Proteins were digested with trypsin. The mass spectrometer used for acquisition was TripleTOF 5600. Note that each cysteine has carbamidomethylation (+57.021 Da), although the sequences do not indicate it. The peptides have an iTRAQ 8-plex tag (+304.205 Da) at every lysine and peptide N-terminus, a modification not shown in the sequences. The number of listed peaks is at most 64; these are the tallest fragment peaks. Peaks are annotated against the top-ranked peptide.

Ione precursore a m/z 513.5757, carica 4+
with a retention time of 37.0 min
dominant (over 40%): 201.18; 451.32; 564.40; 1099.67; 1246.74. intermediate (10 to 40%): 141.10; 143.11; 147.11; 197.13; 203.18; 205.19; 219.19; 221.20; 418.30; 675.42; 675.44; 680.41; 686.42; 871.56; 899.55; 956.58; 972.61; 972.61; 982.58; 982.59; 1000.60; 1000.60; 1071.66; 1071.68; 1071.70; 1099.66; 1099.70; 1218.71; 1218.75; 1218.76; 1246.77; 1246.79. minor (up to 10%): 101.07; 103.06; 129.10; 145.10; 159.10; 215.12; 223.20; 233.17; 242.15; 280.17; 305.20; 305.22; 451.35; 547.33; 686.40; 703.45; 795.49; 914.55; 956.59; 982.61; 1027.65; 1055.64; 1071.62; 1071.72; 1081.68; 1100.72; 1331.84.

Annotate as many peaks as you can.
451.32 y1 +K
564.40 y2 +L
418.30 b1 +I
547.33 b2 +E
703.45 b3 +R
899.55 b5 +PV
1000.60 b6 +T
1099.67 b7 +V
1246.74 b8 +F
680.41 b9²⁺ +L
675.42 y3-NH3
1331.84 y9-NH3
686.42 b3-NH3
982.59 b6-H2O
1081.68 b7-H2O
675.44 a3
871.56 a5
972.61 a6
101.07 immonium Q

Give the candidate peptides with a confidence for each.
IERPVTVFLQLK
Confidence: very high, 99%